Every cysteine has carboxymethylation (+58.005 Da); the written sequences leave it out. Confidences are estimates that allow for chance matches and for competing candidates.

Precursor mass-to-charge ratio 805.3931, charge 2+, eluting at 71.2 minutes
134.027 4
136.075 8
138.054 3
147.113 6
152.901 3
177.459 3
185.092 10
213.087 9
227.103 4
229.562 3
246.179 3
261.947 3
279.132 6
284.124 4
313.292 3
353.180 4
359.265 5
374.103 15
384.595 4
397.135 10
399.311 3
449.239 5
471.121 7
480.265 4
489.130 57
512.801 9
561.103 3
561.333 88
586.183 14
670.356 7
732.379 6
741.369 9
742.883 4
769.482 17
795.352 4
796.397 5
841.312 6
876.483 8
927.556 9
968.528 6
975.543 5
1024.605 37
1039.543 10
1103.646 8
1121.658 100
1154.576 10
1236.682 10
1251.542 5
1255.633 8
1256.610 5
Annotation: 1121.658 = y11, 561.333 = y11^2, 489.130 = b4, 1024.605 = y10, 769.482 = y7, 374.103 = b3, 586.183 = b5, 185.092 = a2, 1236.682 = y12, 213.087 = b2, 512.801 = y10^2, 927.556 = y9, 1103.646 = y11-H2O, 471.121 = b4-H2O, 147.113 = y1, 841.312 = b8, 796.397 = precursor-H2O^2, 359.265 = y3, 353.180 = internal PPGT, 227.103 = internal PE, 246.179 = y2
Likeliest peptide: DPCDPPGTPEAIIVK (99%)
Mods: only the fixed ones | Theoretical neutral mass: 1608.7705 Da | Error: +0.7 ppm | Bonds covered: 9 of 14

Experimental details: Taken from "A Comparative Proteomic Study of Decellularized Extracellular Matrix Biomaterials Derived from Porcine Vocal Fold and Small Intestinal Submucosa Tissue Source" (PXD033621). Sample organism: Sus scrofa. Sample conditions: material: vocal fold; treatment: decellularized. Digest: trypsin. Mass spectrometer: Orbitrap Fusion.